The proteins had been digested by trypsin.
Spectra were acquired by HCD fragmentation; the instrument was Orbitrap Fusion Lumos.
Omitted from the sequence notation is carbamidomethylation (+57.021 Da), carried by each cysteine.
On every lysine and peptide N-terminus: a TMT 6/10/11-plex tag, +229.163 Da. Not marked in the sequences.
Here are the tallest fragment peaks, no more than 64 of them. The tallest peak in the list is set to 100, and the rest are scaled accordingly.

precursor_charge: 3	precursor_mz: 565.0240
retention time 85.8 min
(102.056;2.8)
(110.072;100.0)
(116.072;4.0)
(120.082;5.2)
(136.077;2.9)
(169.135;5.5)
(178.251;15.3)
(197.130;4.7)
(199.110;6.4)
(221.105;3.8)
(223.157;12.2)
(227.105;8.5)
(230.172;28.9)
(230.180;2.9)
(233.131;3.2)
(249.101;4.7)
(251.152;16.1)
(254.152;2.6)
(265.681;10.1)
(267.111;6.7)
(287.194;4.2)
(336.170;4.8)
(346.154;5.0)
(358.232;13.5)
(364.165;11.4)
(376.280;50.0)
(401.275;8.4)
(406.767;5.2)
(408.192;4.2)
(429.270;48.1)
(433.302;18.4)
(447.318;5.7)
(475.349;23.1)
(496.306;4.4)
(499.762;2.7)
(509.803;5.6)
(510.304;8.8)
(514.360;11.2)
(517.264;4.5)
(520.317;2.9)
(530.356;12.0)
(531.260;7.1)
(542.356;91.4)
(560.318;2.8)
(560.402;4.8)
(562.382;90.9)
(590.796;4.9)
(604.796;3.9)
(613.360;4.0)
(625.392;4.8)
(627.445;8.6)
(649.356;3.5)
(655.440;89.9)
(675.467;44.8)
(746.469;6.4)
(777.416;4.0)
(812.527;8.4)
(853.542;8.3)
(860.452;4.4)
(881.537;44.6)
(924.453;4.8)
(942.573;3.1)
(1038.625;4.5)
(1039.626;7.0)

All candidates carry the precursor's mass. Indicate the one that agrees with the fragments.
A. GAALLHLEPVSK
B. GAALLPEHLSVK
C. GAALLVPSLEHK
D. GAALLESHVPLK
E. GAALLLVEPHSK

GAALLPEHLSVK, option B.

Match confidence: secure, 99%
Peak annotations:
376.280 → y1
475.349 → y2
562.382 → y3
675.467 → y4
812.527 → y5
406.767 → y5^2
1038.625 → y7
287.194 → b1
358.232 → b2
429.270 → b3
542.356 → b4
655.440 → b5
881.537 → b7
509.803 → b8^2
401.275 → a3
514.360 → a4
627.445 → a5
853.542 → a7
199.110 → int. PE-28
223.157 → int. HL-28
227.105 → int. PE
249.101 → int. EH-18
251.152 → int. HL
267.111 → int. EH
346.154 → int. PEH-18
364.165 → int. PEH
102.056 → imm. E
110.072 → imm. H
230.172 → tag ion